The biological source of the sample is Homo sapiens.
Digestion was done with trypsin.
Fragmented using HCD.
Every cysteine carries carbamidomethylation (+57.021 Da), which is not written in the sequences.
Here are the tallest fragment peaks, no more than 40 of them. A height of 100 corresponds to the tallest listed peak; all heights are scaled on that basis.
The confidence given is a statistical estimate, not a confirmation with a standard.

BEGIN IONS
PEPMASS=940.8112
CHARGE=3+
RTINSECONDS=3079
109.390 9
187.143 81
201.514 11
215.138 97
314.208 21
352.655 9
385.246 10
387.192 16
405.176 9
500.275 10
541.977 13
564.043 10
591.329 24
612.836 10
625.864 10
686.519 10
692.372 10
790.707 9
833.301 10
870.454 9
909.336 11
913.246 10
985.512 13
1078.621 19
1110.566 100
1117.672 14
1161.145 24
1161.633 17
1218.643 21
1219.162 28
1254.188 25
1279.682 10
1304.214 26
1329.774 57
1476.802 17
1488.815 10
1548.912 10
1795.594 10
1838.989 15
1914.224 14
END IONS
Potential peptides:
#1 TLVADTPLTAVDFM[Oxidation]PDGATLAIGSSRGK (60%)
Measured neutral mass: 2819.412 Da
Annotation: 1110.566 [y22++] | 215.138 [b2] | 187.143 [a2] | 591.329 [y6] | 314.208 [b3] | 385.246 [b4] | 500.275 [b5]